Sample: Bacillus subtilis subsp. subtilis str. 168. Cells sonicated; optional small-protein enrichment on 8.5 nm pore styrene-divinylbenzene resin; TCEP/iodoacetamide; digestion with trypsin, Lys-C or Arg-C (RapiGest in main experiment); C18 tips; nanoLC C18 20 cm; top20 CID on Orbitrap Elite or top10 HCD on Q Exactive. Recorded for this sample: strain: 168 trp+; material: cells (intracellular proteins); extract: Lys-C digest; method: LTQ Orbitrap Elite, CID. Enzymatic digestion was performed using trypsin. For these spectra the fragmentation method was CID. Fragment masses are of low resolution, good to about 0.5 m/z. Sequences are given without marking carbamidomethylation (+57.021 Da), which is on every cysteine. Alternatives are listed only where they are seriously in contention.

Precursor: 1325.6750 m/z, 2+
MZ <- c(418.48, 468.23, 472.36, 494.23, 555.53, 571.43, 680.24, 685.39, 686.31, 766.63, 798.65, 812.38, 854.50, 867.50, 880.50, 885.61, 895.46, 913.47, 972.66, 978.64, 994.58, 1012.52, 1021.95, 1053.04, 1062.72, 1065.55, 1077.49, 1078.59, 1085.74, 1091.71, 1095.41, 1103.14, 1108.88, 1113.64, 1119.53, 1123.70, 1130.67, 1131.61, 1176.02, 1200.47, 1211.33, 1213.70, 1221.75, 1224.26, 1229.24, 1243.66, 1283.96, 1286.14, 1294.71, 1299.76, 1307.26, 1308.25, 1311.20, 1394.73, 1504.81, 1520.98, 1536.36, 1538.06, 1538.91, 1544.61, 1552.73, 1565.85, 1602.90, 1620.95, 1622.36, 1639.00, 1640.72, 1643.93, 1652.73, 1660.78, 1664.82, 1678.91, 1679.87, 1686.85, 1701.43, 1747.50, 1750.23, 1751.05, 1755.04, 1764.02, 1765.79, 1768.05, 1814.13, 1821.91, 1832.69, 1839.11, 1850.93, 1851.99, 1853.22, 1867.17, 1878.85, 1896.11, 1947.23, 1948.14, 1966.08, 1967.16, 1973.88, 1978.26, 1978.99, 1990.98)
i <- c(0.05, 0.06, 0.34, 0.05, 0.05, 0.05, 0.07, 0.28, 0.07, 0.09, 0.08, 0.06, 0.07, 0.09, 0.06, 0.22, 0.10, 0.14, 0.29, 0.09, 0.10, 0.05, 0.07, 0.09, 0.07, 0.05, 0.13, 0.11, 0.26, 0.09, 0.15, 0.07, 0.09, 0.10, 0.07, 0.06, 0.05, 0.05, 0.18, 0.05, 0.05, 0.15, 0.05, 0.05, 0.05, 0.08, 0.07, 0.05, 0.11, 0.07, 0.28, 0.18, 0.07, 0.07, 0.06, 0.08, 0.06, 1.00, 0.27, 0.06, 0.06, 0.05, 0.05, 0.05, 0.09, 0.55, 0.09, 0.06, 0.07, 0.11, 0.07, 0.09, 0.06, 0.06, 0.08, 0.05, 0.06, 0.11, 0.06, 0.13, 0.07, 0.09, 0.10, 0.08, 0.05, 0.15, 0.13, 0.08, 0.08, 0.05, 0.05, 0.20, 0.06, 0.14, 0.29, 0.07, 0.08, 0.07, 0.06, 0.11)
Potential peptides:
1. VTVEYYGAQ(deam)TPLNQLSSINVPEAR: 98%
Modifications: deamidation on Q9 | Calculated mass: 2649.3286 Da | Mass error: +2.6 ppm | Bond coverage: 13 of 23 | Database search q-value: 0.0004 | Protein match: Ribosome-recycling factor (frr, P81101) | Position in protein: 40-63 | Taxon: Bacillus subtilis | Neutral mass: 2649.335 Da
Fragment annotation:
- y4, 472.36
- y5, 571.43
- y6, 685.39
- y7, 798.65
- y8, 885.61
- y9, 972.66
- y10, 1085.74
- y11, 1213.70
- y14, 1538.06
- y15, 1639.00
- y16, 1768.05
- y17, 1839.11
- y18, 1896.11
- b7, 812.38
- b9, 1012.52
- b10, 1113.64
- b14, 1565.85
- b15, 1678.91
- b18, 1966.08
- y8-18, 867.50
- y14-17, 1520.98
- y15-18, 1620.95
- y16-17, 1751.05
- b9-18, 994.58
- b18-18, 1948.14
- y6+i, 686.31
- y14+i, 1538.91
- b15+i, 1679.87
- b18+i, 1967.16